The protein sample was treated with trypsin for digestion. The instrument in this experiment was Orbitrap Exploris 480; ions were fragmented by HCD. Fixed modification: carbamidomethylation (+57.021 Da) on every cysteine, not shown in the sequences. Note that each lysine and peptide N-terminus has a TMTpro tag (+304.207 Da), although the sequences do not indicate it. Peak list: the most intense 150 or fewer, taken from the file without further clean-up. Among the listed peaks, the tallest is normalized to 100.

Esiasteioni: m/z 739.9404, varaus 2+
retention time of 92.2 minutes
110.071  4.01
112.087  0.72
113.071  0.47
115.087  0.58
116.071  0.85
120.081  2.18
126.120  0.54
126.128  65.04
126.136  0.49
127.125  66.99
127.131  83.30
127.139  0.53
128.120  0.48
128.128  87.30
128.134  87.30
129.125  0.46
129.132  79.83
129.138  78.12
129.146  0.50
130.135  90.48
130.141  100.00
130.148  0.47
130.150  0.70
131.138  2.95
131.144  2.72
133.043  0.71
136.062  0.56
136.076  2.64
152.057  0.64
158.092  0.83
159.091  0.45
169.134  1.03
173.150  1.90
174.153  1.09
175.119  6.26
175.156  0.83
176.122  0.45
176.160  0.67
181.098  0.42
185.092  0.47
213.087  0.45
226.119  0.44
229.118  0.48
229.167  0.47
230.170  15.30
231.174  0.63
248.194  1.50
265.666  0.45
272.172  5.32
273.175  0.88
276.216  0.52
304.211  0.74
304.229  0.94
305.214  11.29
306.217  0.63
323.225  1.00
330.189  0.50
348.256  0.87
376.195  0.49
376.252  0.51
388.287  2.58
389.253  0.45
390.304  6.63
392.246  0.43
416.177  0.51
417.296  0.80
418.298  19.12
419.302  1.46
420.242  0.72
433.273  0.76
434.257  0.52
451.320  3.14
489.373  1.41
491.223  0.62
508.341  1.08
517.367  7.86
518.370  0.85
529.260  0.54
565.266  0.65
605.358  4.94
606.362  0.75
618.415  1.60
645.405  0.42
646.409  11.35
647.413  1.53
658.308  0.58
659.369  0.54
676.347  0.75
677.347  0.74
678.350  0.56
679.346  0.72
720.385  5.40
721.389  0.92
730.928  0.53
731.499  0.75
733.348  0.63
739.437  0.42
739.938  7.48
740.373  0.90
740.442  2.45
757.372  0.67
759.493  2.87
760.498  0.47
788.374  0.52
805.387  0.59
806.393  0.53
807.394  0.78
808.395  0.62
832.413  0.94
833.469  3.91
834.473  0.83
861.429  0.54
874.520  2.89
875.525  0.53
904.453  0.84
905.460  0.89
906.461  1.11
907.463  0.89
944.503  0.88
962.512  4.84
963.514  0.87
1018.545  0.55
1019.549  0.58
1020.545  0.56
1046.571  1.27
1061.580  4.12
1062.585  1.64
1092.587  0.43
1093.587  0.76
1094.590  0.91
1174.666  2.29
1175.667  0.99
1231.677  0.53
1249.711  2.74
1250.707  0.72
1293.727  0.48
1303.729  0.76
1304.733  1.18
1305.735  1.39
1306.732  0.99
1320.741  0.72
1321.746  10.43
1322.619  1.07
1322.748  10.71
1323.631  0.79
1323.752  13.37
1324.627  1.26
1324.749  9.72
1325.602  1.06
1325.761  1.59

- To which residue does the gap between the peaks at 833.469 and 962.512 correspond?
  Gap 129.043: glutamate (E), residue mass 129.043.

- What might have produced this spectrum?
  LVEIDN(-nh3)GK (confidence 90%)

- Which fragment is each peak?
  126.120 -> reporter; 126.128 -> reporter; 126.136 -> reporter; 127.125 -> reporter; 127.131 -> reporter; 127.139 -> reporter; 128.128 -> reporter; 128.134 -> reporter; 129.125 -> reporter; 129.132 -> reporter; 129.138 -> reporter; 130.135 -> reporter; 130.141 -> reporter; 130.148 -> reporter; 131.138 -> reporter; 131.144 -> reporter; 305.214 -> whole tag; 306.217 -> whole tag isotope; 390.304 -> a1; 418.298 -> b1; 419.302 -> b1 isotope; 451.320 -> y1; 489.373 -> a2; 508.341 -> y2; 517.367 -> b2; 518.370 -> b2 isotope; 605.358 -> y3; 606.362 -> y3 isotope; 618.415 -> a3; 646.409 -> b3; 647.413 -> b3 isotope; 720.385 -> y4; 721.389 -> y4 isotope; 730.928 -> precursor-H2O(2+); 731.499 -> a4; 739.938 -> precursor(2+); 740.442 -> precursor(2+) isotope; 759.493 -> b4; 760.498 -> b4 isotope; 833.469 -> y5; 834.473 -> y5 isotope; 874.520 -> b5; 875.525 -> b5 isotope; 944.503 -> y6-H2O; 962.512 -> y6; 963.514 -> y6 isotope; 1061.580 -> y7; 1062.585 -> y7 isotope